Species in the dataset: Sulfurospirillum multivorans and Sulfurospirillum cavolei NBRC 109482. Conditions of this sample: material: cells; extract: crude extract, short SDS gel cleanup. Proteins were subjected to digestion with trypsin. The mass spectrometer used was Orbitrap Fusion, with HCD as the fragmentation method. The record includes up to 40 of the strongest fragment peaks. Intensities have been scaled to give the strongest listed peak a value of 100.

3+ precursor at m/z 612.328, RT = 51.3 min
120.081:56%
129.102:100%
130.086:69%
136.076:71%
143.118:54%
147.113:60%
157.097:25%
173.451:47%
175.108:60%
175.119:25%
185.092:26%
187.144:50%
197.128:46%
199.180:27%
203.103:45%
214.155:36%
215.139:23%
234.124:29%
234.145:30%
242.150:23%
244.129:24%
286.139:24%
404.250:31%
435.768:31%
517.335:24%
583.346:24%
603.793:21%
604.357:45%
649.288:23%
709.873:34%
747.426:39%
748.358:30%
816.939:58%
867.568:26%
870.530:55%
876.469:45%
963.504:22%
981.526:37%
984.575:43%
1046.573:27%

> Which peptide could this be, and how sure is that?
#1 TTTIDKEGIETELGLSK: 0.99

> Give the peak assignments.
y1 147.113
y2 234.145
y4 404.250
y5 517.335
y7 747.426
y8 876.469
y10 1046.573
y13 2+ 709.873
y15 2+ 816.939
b2 203.103
y1-H2O 129.102
y1-NH3 130.086
b2-H2O 185.092
b3-H2O 286.139
a2 175.108

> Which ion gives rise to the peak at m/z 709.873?
The ion y13 2+ gives the peak at m/z 709.873; it corresponds to the last 13 residues (DKEGIETELGLSK), charge 2+.

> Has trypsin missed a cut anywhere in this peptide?
1, on the C-terminal side of K6.